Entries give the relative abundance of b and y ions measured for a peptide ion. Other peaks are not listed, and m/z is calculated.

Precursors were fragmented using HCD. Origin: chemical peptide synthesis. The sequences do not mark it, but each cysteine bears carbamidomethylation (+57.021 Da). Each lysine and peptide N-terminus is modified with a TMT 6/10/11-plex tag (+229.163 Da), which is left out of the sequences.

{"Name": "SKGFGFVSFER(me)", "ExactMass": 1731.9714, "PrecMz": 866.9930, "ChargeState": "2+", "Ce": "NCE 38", "ions": {"189.135": [100, "y(1)"], "317.202": [12, "b(1)"], "318.177": [5, "y(2)"], "465.246": [5, "y(3)"], "468.289": [11, "b(5)++"], "541.824": [38, "b(6)++"], "552.278": [9, "y(4)"], "591.358": [37, "b(7)++"], "634.874": [48, "b(8)++"], "651.346": [7, "y(5)"], "674.460": [12, "b(2)"], "708.408": [14, "b(9)++"], "708.896": [15, "y(10)++"], "731.482": [9, "b(3)"], "772.929": [27, "b(10)++"], "798.414": [4, "y(6)"], "855.436": [9, "y(7)"], "878.550": [7, "b(4)"], "935.571": [7, "b(5)"], "1002.504": [4, "y(8)"], "1059.526": [17, "y(9)"], "1082.640": [18, "b(6)"], "1181.708": [11, "b(7)"], "1415.809": [6, "b(9)"], "1416.784": [12, "y(10)"], "1544.851": [19, "b(10)"]}}

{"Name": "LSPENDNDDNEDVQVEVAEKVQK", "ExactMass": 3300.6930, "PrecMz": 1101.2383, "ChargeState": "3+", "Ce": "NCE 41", "ions": {"343.254": [77, "b(1)"], "376.276": [45, "y(1)"], "430.286": [100, "b(2)"], "480.834": [10, "y(4)++"], "504.334": [37, "y(2)"], "545.355": [3, "y(5)++"], "580.874": [7, "y(6)++"], "603.403": [27, "y(3)"], "630.408": [8, "y(7)++"], "656.382": [33, "b(4)"], "694.929": [6, "y(8)++"], "744.464": [6, "y(9)++"], "770.425": [20, "b(5)"], "808.493": [5, "y(10)++"], "885.452": [32, "b(6)"], "960.661": [11, "y(4)"], "999.494": [9, "b(7)"], "1089.703": [9, "y(5)"], "1114.521": [13, "b(8)"], "1160.740": [16, "y(6)"], "1229.548": [14, "b(9)"], "1259.809": [7, "y(7)"], "1343.591": [4, "b(10)"], "1388.851": [7, "y(8)"], "1487.920": [3, "y(9)"], "1587.661": [8, "b(12)"]}}

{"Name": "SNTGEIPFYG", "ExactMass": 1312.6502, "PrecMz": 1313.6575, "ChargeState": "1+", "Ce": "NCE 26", "ions": {"431.245": [2, "b(2)"], "483.224": [4, "y(4)"], "532.293": [4, "b(3)"], "589.314": [2, "b(4)"], "596.308": [2, "y(5)"], "718.357": [49, "b(5)"], "831.441": [100, "b(6)"], "928.494": [3, "b(7)"], "1075.562": [11, "b(8)"], "1238.625": [13, "b(9)"]}}

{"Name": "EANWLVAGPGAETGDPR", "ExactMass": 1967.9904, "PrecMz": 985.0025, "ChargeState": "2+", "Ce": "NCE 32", "ions": {"175.119": [5, "y(1)"], "272.172": [100, "y(2)"], "359.213": [3, "b(1)"], "430.250": [2, "b(2)"], "544.293": [5, "b(3)"], "545.268": [1, "y(5)"], "730.372": [7, "b(4)"], "843.456": [10, "b(5)"], "899.422": [1, "y(9)"], "942.525": [11, "b(6)"], "956.443": [3, "y(10)"], "1013.562": [7, "b(7)"], "1027.480": [3, "y(11)"], "1070.583": [4, "b(8)"], "1126.549": [2, "y(12)"], "1697.833": [4, "b(15)"]}}